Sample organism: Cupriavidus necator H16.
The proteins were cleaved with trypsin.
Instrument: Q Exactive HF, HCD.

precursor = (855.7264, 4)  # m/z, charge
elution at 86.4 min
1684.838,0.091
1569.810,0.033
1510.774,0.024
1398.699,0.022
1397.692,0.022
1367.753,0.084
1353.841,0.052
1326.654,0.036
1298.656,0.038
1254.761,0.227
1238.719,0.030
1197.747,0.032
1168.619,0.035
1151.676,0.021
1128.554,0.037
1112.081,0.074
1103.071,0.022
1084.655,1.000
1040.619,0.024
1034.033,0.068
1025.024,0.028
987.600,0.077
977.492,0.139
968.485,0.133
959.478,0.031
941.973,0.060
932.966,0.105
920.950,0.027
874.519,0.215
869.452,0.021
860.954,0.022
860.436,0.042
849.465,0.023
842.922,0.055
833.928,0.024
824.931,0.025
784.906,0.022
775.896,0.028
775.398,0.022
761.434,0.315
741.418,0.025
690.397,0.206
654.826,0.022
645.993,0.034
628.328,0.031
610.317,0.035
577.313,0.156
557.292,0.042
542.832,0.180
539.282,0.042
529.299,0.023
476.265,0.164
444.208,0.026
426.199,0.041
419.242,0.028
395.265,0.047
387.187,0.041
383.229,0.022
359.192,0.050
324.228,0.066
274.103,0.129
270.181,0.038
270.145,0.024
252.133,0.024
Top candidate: SEGLGIALLERVESDDPTALVGLPLIALTGMLR
Probability correct: 0.99
Chemical formula: C151H259N39O48S
Error: +0.6 ppm
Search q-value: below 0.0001
Protein match: 7-methyl-GTP pyrophosphatase (H16_A2573, Q0K8L5)
Measured neutral mass: 3418.876 Da
Interpreted peaks: {"y3": 419.242, "y4": 476.265, "y5": 577.313, "y6": 690.397, "y7": 761.434, "y8": 874.519, "y9": 987.600, "y10": 1084.655, "y10^2": 542.832, "y11": 1197.747, "y12": 1254.761, "b3": 274.103, "b4": 387.187, "b5": 444.208, "b6": 557.292, "b7": 628.328, "b8": 741.418, "b12": 1238.719, "b13": 1367.753, "b15": 1569.810, "b16": 1684.838, "b16^2": 842.922, "b18^2": 941.973, "b19^2": 977.492, "b20^2": 1034.033, "b22^2": 1112.081, "b23^2": 1168.619, "b5-H2O": 426.199, "b6-H2O": 539.282, "b7-H2O": 610.317, "b18-H2O^2": 932.966, "b19-H2O^2": 968.485, "b20-H2O^2": 1025.024, "b22-H2O^2": 1103.071, "a4": 359.192, "a6": 529.299, "int. PTA-H2O": 252.133, "int. PTA": 270.145, "int. LVG": 270.181, "int. LPL": 324.228, "int. PTAL": 383.229, "int. PLIA": 395.265}